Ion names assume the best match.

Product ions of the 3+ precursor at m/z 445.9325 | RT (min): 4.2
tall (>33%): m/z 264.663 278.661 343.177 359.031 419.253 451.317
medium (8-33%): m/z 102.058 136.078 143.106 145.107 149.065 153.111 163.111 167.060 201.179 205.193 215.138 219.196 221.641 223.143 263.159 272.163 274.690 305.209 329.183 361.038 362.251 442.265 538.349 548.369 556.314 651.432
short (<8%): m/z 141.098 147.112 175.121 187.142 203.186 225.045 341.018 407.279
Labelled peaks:
b3 2+	278.661
cleaved tag	305.209
b4 2+	343.177
b2	419.253
y1	451.317
y2	538.349
b3	556.314
y3	651.432
Sequence: [+304.2054]-GGHELSK[+304.2054]
ID confidence: secure, 99%
Alternatives: none found
Modifications: an iTRAQ 8-plex tag on the N-terminus and an iTRAQ 8-plex tag on K7
Molecular formula: C44[13C]14H98N16[15N]2O17
Monoisotopic mass: 1334.7768 Da
Error: -0.8 ppm
Bond coverage: 5 of 6
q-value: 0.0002
Residues whose order the peaks leave open: G1-G2

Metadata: Organisms in this study: Lupinus albus and Lupinus mutabilis. Experimental condition: material: embryonic axes; time: 96 h in vitro culture; medium: Heller medium. Proteins were digested with trypsin. Acquisition was done on Q Exactive.